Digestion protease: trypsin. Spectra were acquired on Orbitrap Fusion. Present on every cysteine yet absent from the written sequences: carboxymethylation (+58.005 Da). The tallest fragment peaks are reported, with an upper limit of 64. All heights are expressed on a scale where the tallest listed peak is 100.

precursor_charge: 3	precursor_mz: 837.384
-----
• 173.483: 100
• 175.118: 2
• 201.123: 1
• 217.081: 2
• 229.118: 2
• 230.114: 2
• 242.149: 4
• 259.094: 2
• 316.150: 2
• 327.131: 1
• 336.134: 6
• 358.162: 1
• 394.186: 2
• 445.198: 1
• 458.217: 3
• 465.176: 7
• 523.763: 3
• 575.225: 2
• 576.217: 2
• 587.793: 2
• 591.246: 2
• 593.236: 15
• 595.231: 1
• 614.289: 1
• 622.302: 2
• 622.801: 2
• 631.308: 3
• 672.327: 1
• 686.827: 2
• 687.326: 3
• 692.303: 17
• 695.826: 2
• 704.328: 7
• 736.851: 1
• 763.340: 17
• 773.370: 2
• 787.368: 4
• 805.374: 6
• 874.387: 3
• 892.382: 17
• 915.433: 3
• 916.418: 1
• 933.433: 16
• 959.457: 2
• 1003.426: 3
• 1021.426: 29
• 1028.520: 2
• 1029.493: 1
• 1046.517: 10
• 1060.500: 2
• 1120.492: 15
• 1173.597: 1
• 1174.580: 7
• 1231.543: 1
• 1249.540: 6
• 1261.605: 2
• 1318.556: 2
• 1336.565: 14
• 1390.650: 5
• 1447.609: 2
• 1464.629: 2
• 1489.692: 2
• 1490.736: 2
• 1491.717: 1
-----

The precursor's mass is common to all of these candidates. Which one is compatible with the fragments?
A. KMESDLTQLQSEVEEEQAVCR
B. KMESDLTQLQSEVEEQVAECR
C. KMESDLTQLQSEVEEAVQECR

C
b and y ions matched in the spectrum: 22 for A, 23 for B and 25 for C.

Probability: 0.99
What each peak is: y1 175.118; internal DL-28 201.123; internal ES 217.081; internal DL 229.118; internal TQ 230.114; internal QL 242.149; internal EE 259.094; internal SDL 316.150; y2 336.134; internal EVE 358.162; b7-18^2 394.186; b8-18^2 458.217; y3 465.176; b9^2 523.763; y4-18 575.225; b10^2 587.793; b5 591.246; y4 593.236; b11-18^2 622.302; b11-18^2 13C 622.801; b11^2 631.308; b12-18^2 686.827; b12-18^2 13C 687.326; y5 692.303; b12^2 695.826; b6 704.328; b13-17^2 736.851; y6 763.340; b7-18 787.368; b7 805.374; y7 892.382; b8 933.433; b17^2 959.457; y8 1021.426; b9-17 1029.493; b9 1046.517; y9 1120.492; b10 1174.580; y10 1249.540; b11 1261.605; y11-18 1318.556; y11 1336.565; b12 1390.650; y12-17 1447.609; y12 1464.629